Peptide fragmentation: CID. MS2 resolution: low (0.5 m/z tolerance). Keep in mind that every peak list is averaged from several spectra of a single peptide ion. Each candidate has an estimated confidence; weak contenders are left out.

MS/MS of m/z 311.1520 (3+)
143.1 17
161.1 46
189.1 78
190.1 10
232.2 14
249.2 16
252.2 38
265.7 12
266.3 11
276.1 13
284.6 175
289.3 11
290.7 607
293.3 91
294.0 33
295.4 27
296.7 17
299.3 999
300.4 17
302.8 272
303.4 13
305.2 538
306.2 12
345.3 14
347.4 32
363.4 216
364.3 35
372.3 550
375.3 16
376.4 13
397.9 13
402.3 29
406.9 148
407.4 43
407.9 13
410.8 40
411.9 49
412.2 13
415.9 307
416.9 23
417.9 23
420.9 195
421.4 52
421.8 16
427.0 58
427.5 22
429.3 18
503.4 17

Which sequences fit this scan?
TSCHTGLGR (0.98)

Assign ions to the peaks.
y7^2 at 372.3, precursor-18^3 at 305.2, y8^2 at 415.9, y7-18^2 at 363.4, y8-18^2 at 406.9, b2 at 189.1, a2 at 161.1, y5^2 at 252.2, y4 at 402.3